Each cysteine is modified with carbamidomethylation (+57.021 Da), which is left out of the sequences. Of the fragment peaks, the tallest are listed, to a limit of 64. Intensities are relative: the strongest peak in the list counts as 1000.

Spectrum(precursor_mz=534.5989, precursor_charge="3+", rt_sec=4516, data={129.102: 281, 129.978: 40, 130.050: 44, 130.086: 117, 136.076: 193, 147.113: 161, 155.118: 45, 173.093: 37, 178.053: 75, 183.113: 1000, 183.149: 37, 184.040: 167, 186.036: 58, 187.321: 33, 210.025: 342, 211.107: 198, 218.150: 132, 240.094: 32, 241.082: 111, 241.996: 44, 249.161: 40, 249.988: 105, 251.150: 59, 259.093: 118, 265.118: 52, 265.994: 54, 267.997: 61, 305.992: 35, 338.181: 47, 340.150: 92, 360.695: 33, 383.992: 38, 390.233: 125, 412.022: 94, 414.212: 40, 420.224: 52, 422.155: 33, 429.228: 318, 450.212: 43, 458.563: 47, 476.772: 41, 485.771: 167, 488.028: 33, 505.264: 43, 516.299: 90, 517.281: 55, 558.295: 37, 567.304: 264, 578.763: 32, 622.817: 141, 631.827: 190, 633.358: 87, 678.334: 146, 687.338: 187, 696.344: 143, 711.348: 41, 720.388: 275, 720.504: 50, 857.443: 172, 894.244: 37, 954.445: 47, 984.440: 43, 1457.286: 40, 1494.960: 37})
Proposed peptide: (pyro)-QVEEYLHSKDTAAK (99%)
PTMs: cyclisation to pyroglutamate on the N-terminus
Chemical formula: C70H108N18O25
Calculated mass: 1600.7733 Da
Mass error: +1.0 ppm
Share of listed intensity explained: 70%
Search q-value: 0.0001
Fragment ions:
| m/z | ion |
|---|---|
| 129.102 | y1-H2O |
| 130.086 | y1-NH3 |
| 136.076 | immonium Y |
| 147.113 | y1 |
| 173.093 | internal TA |
| 183.113 | a2 |
| 211.107 | b2 |
| 218.150 | y2 |
| 241.082 | internal EE-H2O |
| 251.150 | internal LH |
| 259.093 | internal EE |
| 338.181 | internal LHS |
| 340.150 | b3 |
| 360.695 | y7²⁺ |
| 390.233 | y4 |
| 414.212 | internal YLH |
| 420.224 | y8-H2O²⁺ |
| 422.155 | internal EEY |
| 429.228 | y8²⁺ |
| 476.772 | y9-H2O²⁺ |
| 485.771 | y9²⁺ |
| 505.264 | y5 |
| 558.295 | y10-H2O²⁺ |
| 567.304 | y10²⁺ |
| 622.817 | y11-H2O²⁺ |
| 631.827 | y11²⁺ |
| 633.358 | y6 |
| 687.338 | y12-H2O²⁺ |
| 696.344 | y12²⁺ |
| 720.388 | y7 |
| 857.443 | y8 |

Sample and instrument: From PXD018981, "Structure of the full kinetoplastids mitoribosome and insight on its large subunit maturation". The study covers Leishmania tarentolae and Trypanosoma cruzi cruzi. Proteolysis was carried out with trypsin. Acquisition instrument: Q Exactive.